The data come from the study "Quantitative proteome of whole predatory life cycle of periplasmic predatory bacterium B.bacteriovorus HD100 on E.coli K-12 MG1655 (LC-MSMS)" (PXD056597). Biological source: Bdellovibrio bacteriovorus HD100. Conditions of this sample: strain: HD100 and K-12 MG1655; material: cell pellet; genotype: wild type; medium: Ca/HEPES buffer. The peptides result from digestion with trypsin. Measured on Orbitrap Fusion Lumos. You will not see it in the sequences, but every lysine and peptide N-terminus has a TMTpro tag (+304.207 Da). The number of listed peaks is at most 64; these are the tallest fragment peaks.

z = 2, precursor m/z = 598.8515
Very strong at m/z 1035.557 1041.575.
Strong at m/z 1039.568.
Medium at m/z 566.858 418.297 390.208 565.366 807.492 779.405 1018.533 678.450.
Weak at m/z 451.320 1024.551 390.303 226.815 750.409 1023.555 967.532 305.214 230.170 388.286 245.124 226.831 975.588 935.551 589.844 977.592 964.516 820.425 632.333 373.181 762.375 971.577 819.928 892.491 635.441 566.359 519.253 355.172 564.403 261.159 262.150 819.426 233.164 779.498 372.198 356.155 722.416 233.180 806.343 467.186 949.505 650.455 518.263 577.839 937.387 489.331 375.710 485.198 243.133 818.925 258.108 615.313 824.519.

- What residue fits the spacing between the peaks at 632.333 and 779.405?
  Observed 147.072, residue mass 147.068, matched to phenylalanine (F).

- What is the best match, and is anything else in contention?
  IFLEQSR
P(correct): 99%

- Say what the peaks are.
    245.12 y2-NH3
  262.15 y2
  305.21 whole tag
  372.20 y3-H2O
  373.18 y3-NH3
  390.21 y3
  390.30 a1
  418.30 b1
  518.26 internal-FLEQ
  519.25 y4
  565.37 b2
  589.84 p-H2O 2+
  615.31 y5-NH3
  632.33 y5
  650.46 a3
  678.45 b3
  762.38 y6-NH3
  779.41 y6
  779.50 a4
  807.49 b4
  935.55 b5

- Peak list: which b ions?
  b1, b2, b3, b4 and b5.

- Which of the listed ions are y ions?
  y2, y3, y4, y5 and y6.

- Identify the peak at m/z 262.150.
  Peak at m/z 262.150, assigned y2: the last 2 residues (SR), charge 1+.

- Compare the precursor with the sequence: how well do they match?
  theoretical_mz=598.8516; error=-0.1 ppm.